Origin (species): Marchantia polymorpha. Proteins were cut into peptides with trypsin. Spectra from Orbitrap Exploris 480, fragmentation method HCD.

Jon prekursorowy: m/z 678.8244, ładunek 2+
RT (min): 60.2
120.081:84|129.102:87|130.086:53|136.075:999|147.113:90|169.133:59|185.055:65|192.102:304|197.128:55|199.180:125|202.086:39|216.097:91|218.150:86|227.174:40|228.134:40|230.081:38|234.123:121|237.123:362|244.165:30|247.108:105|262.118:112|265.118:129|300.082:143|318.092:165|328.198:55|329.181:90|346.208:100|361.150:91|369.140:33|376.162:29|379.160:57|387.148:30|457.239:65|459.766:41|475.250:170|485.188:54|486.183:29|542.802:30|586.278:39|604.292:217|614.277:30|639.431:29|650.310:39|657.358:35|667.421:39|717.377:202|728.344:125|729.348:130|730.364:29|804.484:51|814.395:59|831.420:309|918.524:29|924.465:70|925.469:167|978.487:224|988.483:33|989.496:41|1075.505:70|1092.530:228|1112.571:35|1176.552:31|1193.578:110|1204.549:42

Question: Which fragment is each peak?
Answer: 147.113 [y1 +K], 218.150 [y2 +A], 346.208 [y3 +Q], 475.250 [y4 +E], 604.292 [y5 +E], 717.377 [y6 +L], 831.420 [y7 +N], 978.487 [y8 +F], 1092.530 [y9 +N], 1193.578 [y10 +T], 265.118 [b2 +YT], 379.160 [b3 +N], 129.102 [y1-H2O], 130.086 [y1-NH3], 328.198 [y3-H2O], 329.181 [y3-NH3], 457.239 [y4-H2O], 586.278 [y5-H2O], 814.395 [y7-NH3], 1075.505 [y9-NH3], 1176.552 [y10-NH3], 247.108 [b2-H2O], 361.150 [b3-H2O], 237.123 [a2], 216.097 [TN internal], 228.134 [NL internal], 234.123 [NF-CO internal], 262.118 [NF internal], 369.140 [EEQ-H2O internal], 376.162 [NFN internal], 387.148 [EEQ internal], 120.081 [imm F], 136.075 [imm Y]

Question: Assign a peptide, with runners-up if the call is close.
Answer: YTNFNLEEQAK
Confidence: confident

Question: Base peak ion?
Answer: m/z 136.075 is labelled imm Y, which refers to the immonium ion of tyrosine.